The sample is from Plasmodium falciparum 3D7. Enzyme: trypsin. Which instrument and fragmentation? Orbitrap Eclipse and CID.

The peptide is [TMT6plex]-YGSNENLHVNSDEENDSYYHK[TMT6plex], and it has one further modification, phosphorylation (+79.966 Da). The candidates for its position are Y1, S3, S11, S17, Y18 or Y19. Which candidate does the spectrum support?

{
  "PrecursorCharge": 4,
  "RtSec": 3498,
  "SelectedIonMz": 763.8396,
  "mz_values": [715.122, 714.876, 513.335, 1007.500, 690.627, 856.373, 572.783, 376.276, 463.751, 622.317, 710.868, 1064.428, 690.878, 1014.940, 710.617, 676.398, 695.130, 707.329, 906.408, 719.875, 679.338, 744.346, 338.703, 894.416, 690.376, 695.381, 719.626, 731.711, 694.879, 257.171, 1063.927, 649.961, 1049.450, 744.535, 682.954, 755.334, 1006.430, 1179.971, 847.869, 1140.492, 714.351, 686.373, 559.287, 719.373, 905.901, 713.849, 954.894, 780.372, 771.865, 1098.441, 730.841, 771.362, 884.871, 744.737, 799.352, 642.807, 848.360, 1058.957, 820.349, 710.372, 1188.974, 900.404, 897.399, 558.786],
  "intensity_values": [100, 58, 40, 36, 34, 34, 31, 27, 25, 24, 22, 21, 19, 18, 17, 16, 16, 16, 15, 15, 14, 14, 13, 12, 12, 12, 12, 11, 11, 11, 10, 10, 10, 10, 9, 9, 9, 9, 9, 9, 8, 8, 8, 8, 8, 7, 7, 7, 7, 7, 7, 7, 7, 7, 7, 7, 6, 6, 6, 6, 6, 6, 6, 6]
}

Modification at S11 explains y5^2+ at 463.751, y9^2+ at 707.329 and b16^2+ at 1063.927; modification at S17 does not. Putting the modification on S11 matches y5^2+ at 463.751, y9^2+ at 707.329 and b16^2+ at 1063.927; putting it on Y18 does not. The modification must be on S11, not on S3, to fit b8^2+ at 572.783, b9^2+ at 622.317 and b7 at 1007.500. S11 carries the modification: [TMT6plex]-YGSNENLHVNS[Phospho]DEENDSYYHK[TMT6plex].

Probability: 0.99
Explained peaks: 376.276 y1 +K[TMT6plex]; 513.335 y2 +H; 257.171 y2^2+; 676.398 y3 +Y; 338.703 y3^2+; 463.751 y5^2+ +SY; 642.807 y8^2+ +END; 707.329 y9^2+ +E; 954.894 y13^2+; 780.372 b5; 894.416 b6 +N; 1007.500 b7 +L; 572.783 b8^2+ +H; 622.317 b9^2+ +V; 679.338 b10^2+ +N; 820.349 b12^2+ +S[Phospho]D; 884.871 b13^2+ +E; 1063.927 b16^2+ +END; 1188.974 b18^2+ +SY; 799.352 y11-98^2+; 856.373 y12-98^2+; 905.901 y13-98^2+; 713.849 b11-98^2+; 771.362 b12-98^2+; 900.404 b14-98^2+; 1014.940 b16-98^2+; 1098.441 b17-18^2+; 1179.971 b18-18^2+; 714.351 b11-98^2+ 13C; 771.865 b12-98^2+ 13C; 906.408 y13-98^2+ 13C; 1064.428 b16^2+ 13C